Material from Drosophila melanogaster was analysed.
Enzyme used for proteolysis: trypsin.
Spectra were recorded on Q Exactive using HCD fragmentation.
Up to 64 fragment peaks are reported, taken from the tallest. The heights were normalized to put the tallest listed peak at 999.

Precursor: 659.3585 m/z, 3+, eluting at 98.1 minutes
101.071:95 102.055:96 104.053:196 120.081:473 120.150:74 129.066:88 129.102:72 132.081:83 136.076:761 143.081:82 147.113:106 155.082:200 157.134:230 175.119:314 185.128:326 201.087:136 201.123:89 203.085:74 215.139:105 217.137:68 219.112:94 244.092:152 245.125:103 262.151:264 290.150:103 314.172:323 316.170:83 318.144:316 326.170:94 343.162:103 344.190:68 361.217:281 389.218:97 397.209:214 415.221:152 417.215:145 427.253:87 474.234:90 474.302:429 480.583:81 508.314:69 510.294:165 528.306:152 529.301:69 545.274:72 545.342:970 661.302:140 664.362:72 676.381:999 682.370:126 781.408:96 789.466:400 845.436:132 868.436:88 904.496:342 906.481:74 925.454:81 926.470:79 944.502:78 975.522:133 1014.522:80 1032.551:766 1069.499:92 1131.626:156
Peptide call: IAELTPGYVGADLMALVSR
Posterior probability: 99%
Formula: C88H146N22O27S; Theoretical neutral mass: 1975.0448 Da; Precursor mass error: +4.5 ppm; Bond coverage: 16 of 18; Taxon: Drosophila melanogaster; Measured neutral mass: 1975.054 Da; Residues whose order the peaks leave open: I1-A2, P6-G7
Matched peaks:
m/z 175.119: y1
m/z 262.151: y2
m/z 361.217: y3
m/z 474.302: y4
m/z 545.342: y5
m/z 676.381: y6
m/z 789.466: y7
m/z 904.496: y8
m/z 975.522: y9
m/z 1032.551: y10
m/z 1131.626: y11
m/z 185.128: b2
m/z 314.172: b3
m/z 427.253: b4
m/z 528.306: b5
m/z 682.370: b7
m/z 845.436: b8
m/z 944.502: b9
m/z 245.125: y2-NH3
m/z 344.190: y3-NH3
m/z 1014.522: y10-H2O
m/z 510.294: b5-H2O
m/z 664.362: b7-H2O
m/z 157.134: a2
m/z 101.071: internal-GA-CO
m/z 129.066: internal-GA
m/z 155.082: internal-PG
m/z 201.087: internal-AE
m/z 203.085: internal-MA
m/z 215.139: internal-LT
m/z 244.092: internal-GAD
m/z 316.170: internal-LMA
m/z 318.144: internal-PGY
m/z 343.162: internal-VGAD
m/z 415.221: internal-AELT
m/z 417.215: internal-PGYV
m/z 474.234: internal-PGYVG
m/z 545.274: internal-PGYVGA
m/z 102.055: imm(E)
m/z 104.053: imm(M)
m/z 136.076: imm(Y)